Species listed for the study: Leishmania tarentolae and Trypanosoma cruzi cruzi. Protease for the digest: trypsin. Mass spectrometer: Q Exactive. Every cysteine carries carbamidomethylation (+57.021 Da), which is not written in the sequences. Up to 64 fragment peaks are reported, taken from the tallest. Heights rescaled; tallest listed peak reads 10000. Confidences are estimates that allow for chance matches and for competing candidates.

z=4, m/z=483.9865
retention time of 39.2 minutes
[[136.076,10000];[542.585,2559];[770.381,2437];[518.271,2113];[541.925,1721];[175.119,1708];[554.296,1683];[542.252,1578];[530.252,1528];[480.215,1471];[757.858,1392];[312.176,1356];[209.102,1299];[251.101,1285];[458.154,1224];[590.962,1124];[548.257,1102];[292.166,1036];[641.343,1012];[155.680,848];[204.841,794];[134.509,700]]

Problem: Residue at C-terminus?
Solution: The residue is arginine (R).

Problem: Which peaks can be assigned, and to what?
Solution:
136.076,Y immonium
770.381,y(6)
518.271,y(8) 2+
175.119,y(1)
312.176,y(2)
209.102,int(AH)
292.166,b(2)
641.343,y(5)

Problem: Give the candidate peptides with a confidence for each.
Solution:
#1 YKQDYEAHKESELHR (99%)